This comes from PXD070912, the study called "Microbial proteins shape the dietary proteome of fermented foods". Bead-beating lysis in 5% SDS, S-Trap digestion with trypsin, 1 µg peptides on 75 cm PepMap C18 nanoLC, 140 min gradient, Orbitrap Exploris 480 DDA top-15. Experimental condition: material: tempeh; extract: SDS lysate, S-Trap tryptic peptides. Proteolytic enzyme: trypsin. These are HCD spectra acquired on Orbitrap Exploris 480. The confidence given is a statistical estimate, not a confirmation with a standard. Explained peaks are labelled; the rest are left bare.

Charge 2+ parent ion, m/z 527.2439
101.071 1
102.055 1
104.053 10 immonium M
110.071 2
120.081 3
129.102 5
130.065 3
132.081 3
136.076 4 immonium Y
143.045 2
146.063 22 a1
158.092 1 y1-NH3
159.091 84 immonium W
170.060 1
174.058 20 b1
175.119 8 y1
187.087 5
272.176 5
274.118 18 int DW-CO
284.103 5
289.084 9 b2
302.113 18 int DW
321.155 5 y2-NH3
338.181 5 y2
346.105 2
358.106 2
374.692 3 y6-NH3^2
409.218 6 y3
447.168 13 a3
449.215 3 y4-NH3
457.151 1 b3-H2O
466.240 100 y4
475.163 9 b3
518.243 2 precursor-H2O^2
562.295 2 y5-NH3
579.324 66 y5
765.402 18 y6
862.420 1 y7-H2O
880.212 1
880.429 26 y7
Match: (+42.01)-MDWIGAYR
Confidence: 99%
Competing matches: none
Monoisotopic mass: 1052.4750 Da | Mass error: -1.6 ppm | Intensity explained: 92% | Bonds covered: 7 of 7 | Order not fixed by the main ion series: none